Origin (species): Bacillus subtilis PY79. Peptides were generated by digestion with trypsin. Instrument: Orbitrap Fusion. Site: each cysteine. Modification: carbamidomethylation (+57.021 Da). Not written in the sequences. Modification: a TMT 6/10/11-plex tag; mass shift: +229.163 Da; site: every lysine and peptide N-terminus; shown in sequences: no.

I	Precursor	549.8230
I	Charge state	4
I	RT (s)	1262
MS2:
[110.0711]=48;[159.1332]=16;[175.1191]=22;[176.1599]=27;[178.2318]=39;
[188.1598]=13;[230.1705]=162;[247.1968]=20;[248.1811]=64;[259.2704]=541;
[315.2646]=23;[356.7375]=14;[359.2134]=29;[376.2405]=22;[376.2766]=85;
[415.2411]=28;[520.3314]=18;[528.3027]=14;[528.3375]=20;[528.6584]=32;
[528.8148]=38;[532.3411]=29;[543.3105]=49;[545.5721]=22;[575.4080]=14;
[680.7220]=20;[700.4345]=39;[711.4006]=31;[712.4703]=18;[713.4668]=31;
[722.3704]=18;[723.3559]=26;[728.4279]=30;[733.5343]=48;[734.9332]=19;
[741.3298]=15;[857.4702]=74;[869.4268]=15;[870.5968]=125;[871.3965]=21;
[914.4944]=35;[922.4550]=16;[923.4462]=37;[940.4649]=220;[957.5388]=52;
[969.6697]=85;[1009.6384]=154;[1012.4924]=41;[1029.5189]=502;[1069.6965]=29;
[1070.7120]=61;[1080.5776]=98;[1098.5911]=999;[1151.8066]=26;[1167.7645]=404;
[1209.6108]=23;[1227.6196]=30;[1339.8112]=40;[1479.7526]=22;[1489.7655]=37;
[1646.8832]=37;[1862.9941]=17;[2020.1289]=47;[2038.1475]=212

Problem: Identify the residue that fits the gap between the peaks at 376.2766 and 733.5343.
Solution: Difference 357.2577, in line with lysine (K) with a TMT 6/10/11-plex tag (residue mass 357.2579).

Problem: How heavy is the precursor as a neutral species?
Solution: The expression (m/z − 1.00728) × 4 evaluates to 2195.263 Da.

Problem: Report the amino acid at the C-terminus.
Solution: K (lysine).

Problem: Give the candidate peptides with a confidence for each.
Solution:
  RSSPAEGDPTVHKK [99%]

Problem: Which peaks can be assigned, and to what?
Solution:
376.28 → y1
733.53 → y2
870.60 → y3
969.67 → y4
1070.71 → y5
1167.76 → y6
1339.81 → y8
734.93 → y9 2+
728.43 → b5
857.47 → b6
914.49 → b7
1029.52 → b8
1227.62 → b10
543.31 → b3-NH3
711.40 → b5-NH3
1012.49 → b8-NH3
1209.61 → b10-H2O
532.34 → a3
700.43 → a5
545.57 → parent-NH3 4+
110.07 → H immonium
230.17 → tag ion

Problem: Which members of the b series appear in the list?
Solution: b5, b6, b7, b8 and b10.

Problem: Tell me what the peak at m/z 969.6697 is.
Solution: The ion at m/z 969.6697 is y4, corresponding to the last 4 residues (VHKK), charge 1+.

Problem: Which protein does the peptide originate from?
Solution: 2-oxoglutarate dehydrogenase E1 component (odhA, P23129), residues 917 to 930.